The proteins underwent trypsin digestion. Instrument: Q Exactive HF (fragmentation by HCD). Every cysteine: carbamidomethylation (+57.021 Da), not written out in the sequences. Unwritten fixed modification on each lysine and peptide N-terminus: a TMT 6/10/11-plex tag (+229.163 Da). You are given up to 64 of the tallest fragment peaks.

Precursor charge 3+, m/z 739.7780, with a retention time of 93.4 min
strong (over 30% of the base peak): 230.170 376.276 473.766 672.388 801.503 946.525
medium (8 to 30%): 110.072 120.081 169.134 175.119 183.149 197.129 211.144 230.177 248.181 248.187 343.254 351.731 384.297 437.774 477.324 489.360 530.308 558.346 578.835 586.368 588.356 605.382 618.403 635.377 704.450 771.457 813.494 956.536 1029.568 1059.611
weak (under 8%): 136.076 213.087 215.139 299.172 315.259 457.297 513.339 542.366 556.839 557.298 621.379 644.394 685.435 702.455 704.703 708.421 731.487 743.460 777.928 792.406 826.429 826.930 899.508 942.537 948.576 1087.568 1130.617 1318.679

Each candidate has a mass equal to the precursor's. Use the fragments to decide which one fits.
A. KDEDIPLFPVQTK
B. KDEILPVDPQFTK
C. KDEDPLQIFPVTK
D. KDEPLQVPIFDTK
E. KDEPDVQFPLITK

KDEDIPLFPVQTK, option A.

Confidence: near certain
Fragment ions: 473.766 b4++, 230.170 intact tag, 376.276 y1, 946.525 b4, 801.503 y5, 578.835 b6++, 530.308 b5++, 477.324 y2, 605.382 y3, 120.081 immonium F, 169.134 int PV-CO, 704.450 y4, 635.377 b7++, 183.149 int IP-CO, 211.144 int IP, 351.731 b2++, 197.129 int PV, 1059.611 b5, 813.494 b3-H2O, 588.356 y3-NH3, 685.435 b2-NH3, 702.455 b2, 948.576 y6